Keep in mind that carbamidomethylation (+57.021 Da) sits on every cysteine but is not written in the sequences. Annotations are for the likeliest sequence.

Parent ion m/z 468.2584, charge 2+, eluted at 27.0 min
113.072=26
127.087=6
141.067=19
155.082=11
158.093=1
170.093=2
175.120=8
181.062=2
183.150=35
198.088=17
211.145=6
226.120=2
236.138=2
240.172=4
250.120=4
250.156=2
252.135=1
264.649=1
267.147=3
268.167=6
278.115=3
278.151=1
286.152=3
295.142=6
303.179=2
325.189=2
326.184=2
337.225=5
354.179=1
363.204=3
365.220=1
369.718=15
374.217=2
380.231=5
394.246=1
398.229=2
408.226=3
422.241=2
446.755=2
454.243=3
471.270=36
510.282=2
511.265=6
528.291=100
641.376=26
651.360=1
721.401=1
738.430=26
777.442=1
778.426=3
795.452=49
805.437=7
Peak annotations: 175.120 = y1 +R, 303.179 = y3 +GA, 374.217 = y4 +A, 471.270 = y5 +P, 236.138 = y5++, 528.291 = y6 +G, 264.649 = y6++, 641.376 = y7 +I, 738.430 = y8 +P, 369.718 = y8++, 795.452 = y9 +G, 398.229 = y9++, 141.067 = b1 +(carb)-P, 198.088 = b2 +G, 295.142 = b3 +P, 408.226 = b4 +I, 158.093 = y1-NH3, 286.152 = y3-NH3, 454.243 = y5-NH3, 511.265 = y6-NH3, 721.401 = y8-NH3, 778.426 = y9-NH3, 113.072 = a1, 170.093 = a2, 267.147 = a3, 380.231 = a4, 127.087 = int GP-CO, 155.082 = int GP, 183.150 = int PI-CO, 211.145 = int PI, 226.120 = int GPA, 268.167 = int GPI, 325.189 = int GPIG, 365.220 = int PIGP
Interpretation: (carb)-PGPIGPAGAR (prob. 99%)
PTMs: carbamylation on the N-terminus
Calculated monoisotopic mass: 934.4985 Da
Error: +4.0 ppm
Explained intensity: 90%
Bond coverage: 8 of 9
From protein: Collagen alpha-2(I) chain (COL1A2, P08123)
Position in protein: 477-486
Measured neutral mass: 934.502 Da

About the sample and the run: Sample: Homo sapiens. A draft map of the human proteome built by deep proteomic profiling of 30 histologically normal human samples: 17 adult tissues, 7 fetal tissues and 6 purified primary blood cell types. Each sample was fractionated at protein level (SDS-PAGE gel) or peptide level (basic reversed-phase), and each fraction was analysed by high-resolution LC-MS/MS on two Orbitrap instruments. The sample: clinical group: histologically normal; time: adult; material: heart; extract: basic reversed-phase peptide fractionation; method: basic reversed-phase fractionation, LTQ Orbitrap Velos; fraction: 22. Proteolysis: trypsin. The technique used to fragment the peptides was HCD.